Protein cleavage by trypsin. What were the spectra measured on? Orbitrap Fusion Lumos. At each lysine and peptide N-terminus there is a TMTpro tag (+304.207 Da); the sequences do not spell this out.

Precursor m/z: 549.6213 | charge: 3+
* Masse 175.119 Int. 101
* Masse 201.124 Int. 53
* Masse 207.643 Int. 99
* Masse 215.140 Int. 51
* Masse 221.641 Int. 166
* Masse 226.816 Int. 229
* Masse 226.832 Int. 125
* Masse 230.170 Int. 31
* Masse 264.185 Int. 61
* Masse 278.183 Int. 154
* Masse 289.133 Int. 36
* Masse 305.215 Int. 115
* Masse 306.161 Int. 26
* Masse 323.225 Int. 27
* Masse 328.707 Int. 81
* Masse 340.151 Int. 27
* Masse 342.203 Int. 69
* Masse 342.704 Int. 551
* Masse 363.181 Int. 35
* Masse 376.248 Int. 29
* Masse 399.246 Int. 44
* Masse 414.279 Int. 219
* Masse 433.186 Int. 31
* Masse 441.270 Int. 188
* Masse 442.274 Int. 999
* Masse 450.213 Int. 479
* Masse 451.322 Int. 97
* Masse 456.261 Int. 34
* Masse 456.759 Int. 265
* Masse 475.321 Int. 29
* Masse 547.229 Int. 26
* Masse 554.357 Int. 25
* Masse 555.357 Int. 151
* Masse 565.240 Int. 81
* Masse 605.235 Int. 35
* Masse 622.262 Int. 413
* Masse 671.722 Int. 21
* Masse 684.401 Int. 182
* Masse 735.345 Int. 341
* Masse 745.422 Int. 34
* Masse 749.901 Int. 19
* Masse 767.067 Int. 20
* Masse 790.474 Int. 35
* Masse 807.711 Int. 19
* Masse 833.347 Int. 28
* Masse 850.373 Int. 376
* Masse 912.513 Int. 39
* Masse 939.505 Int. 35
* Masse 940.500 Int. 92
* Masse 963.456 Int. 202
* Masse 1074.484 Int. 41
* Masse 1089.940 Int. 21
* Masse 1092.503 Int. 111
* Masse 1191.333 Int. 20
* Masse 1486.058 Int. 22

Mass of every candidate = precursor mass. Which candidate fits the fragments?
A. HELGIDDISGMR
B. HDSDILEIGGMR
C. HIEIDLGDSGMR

Candidate C: HIEIDLGDSGMR.

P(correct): 0.99
Annotated peaks:
- y1, 175.119
- y2, 306.161
- y3, 363.181
- y4, 450.213
- y5, 565.240
- y6, 622.262
- y7, 735.345
- y8, 850.373
- y9, 963.456
- y10, 1092.503
- b1, 442.274
- b1²⁺, 221.641
- b2, 555.357
- b2²⁺, 278.183
- b3, 684.401
- b3²⁺, 342.704
- b4²⁺, 399.246
- b5, 912.513
- b5²⁺, 456.759
- y2-NH3, 289.133
- y4-NH3, 433.186
- y5-H2O, 547.229
- y6-NH3, 605.235
- y8-NH3, 833.347
- y10-H2O, 1074.484
- a1, 414.279
- internal IDL, 342.203
- tag ion, 305.215